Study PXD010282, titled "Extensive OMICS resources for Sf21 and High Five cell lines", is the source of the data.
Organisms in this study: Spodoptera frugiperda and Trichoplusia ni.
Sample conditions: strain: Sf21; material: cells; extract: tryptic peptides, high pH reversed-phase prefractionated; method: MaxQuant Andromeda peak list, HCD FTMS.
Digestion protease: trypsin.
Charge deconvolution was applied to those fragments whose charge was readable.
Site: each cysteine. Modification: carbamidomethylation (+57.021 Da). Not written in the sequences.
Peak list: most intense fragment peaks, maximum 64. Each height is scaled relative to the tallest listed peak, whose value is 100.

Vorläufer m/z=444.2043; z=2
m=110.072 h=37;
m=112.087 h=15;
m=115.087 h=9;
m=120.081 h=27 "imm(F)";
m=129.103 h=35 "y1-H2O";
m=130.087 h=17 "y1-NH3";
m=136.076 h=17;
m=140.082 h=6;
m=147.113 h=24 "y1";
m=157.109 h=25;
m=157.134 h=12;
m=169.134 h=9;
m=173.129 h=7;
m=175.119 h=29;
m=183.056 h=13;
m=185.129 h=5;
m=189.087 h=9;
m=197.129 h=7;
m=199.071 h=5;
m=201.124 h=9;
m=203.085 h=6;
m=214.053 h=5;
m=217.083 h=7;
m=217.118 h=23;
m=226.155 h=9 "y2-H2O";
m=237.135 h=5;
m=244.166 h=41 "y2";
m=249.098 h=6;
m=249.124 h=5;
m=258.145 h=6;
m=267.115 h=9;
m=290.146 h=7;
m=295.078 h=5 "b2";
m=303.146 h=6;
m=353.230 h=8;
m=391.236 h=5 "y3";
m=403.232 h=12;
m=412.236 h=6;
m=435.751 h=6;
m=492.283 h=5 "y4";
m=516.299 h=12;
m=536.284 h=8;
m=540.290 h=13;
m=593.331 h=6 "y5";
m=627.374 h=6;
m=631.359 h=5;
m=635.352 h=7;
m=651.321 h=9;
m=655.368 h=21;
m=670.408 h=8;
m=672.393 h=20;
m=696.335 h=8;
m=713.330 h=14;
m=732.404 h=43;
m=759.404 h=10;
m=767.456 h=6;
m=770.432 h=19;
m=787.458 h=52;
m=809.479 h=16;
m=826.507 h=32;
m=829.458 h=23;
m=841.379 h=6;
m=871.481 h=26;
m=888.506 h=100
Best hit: M[+15.9949]M[+15.9949]TTFPK (fairly high)
Calculated mass: 886.3929 Da | Stretches of unproven order: none